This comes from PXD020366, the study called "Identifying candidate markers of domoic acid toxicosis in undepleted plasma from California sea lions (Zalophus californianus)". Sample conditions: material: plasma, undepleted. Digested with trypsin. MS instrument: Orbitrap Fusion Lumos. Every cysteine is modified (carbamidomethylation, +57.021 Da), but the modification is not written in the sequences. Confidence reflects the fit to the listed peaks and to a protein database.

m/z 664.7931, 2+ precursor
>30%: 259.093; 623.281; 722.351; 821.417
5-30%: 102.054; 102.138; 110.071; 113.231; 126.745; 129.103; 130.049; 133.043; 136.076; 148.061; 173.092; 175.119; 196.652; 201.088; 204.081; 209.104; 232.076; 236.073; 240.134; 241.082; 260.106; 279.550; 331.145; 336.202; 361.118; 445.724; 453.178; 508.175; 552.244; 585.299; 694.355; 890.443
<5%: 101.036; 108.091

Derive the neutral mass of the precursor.
1327.572 Da, calculated as (m/z − 1.00728) × 2.

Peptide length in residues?
Residues: 12.

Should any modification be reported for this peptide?
None.

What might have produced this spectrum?
HAEDVAVVCAEE
Estimated confidence: 0.99

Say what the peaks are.
b7	722.351
b6	623.281
y2-H2O	259.093
b8	821.417
b5	552.244
int(CAE)	361.118
int(AE)	201.088
int(CA)	232.076
y1	148.061
imm. C(cam)	133.043
a7	694.355
y4	508.175
b4	453.178
b2	209.104
int(VC)	260.106
imm. H	110.071
int(AE-CO)	173.092
imm. E	102.054
int(CA-CO)	204.081
y1-H2O	130.049
int(VCA)	331.145

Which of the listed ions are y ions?
y1 and y4.

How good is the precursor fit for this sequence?
Calculation gives m/z 664.7930, hence an error of +0.2 ppm.

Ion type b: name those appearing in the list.
b2, b4, b5, b6, b7 and b8.

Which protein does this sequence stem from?
CD5 antigen-like (CD5L, A0A6J2ER94), residues 339 to 350.